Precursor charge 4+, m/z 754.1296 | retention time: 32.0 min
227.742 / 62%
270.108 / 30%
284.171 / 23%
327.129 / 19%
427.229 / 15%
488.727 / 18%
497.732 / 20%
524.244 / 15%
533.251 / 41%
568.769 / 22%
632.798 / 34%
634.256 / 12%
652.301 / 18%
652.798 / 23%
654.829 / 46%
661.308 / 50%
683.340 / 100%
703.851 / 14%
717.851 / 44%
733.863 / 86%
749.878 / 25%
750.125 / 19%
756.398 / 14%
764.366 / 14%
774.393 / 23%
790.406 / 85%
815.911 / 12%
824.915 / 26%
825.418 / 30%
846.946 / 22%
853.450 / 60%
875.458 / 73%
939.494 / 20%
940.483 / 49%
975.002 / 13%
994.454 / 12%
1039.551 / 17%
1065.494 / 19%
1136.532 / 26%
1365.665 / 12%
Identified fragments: 270.11 int. PGD | 284.17 y2+ | 327.13 int. GPGD | 427.23 y8++ | 488.73 b8-H2O++ | 497.73 b8++ | 524.24 b9-H2O++ | 533.25 b9++ | 568.77 b10++ | 632.80 b11++ | 634.26 b5-NH3+ | 652.30 b12-H2O++ | 652.80 b12-NH3++ | 654.83 y13++ | 661.31 b12++ | 683.34 y14++ | 717.85 b13++ | 733.86 y15++ | 749.88 parent-NH3++++ | 750.13 parent-NH3++++ iso1 | 756.40 y7+ | 764.37 b6+ | 774.39 b14++ | 790.41 y16++ | 815.91 b15-H2O++ | 824.92 b15++ | 825.42 b15++ iso1 | 846.95 y17++ | 853.45 y8+ | 875.46 y18++ | 939.49 y19++ | 940.48 y9+ | 975.00 y20++ | 994.45 b8+ | 1039.55 y10+ | 1065.49 b9+ | 1136.53 b10+ | 1365.67 y14+
Proposed peptides:
1. QQHEQLTEAAQGILTGPGDVSPSASQVHK [very strong, 99%]
Theoretical neutral mass: 3012.4901 Da
Mass error: -0.3 ppm
Intensity explained: 94%
Bond coverage: 15 of 28
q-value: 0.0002
Order not shown by the fragments: Q1-L6, T7-E8, P17-D19, S23-V27, H28-K29

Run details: The proteins were cleaved with trypsin. Fragmentation technique: HCD.